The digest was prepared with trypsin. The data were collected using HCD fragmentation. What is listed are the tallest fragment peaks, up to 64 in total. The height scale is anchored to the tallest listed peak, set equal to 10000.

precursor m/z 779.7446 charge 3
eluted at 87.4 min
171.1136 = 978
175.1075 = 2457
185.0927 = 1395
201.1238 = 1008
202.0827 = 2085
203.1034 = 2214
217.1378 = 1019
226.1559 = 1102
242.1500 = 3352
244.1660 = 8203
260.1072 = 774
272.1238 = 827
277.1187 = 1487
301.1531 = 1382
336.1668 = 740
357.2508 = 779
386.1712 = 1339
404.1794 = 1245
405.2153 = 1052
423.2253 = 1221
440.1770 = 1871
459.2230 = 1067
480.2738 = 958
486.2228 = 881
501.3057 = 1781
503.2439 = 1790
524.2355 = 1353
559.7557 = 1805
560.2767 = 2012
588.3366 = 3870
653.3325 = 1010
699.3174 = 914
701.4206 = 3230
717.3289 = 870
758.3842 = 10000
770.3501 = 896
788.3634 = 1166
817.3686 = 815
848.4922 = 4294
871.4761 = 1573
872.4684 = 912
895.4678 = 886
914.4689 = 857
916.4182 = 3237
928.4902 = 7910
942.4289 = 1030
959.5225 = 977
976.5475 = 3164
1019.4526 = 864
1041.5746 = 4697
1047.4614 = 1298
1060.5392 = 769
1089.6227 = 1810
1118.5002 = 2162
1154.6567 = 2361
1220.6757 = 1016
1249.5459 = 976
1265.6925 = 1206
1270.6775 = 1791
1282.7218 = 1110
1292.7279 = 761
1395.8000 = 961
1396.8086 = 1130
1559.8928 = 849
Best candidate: TTSNVFEYLQLLGLPTHFEK
Posterior probability: 99%
Mods: none; Calculated mass: 2336.2052 Da; Share of listed intensity explained: 42%; Cleavages seen: 12 of 19; Observed mass: 2336.212 Da
Interpreted peaks:
- a2, 175.1075
- b2-18, 185.0927
- b2, 203.1034
- b3-18, 272.1238
- int(SNV), 301.1531
- int(PTH), 336.1668
- b4-18, 386.1712
- b4, 404.1794
- y3-18, 405.2153
- y3, 423.2253
- b5-17, 486.2228
- b5, 503.2439
- y4, 560.2767
- y6, 758.3842
- y7, 871.4761
- y8, 928.4902
- b8, 942.4289
- y9, 1041.5746
- y10, 1154.6567
- y11-17, 1265.6925
- y11, 1282.7218
- y12, 1395.8000
- y12 isotope, 1396.8086
Probably co-isolated: VAMQDATAQMAMLQFISSGLPK (3+), giving b2 171.1136, y2 244.1660, y3 357.2508, y5 501.3057, y6 588.3366, y7 701.4206, b7 717.3289, b8 788.3634, y8 848.4922, b9 916.4182, y9 976.5475, b10 1047.4614, b11 1118.5002, y11 1220.6757, b12 1249.5459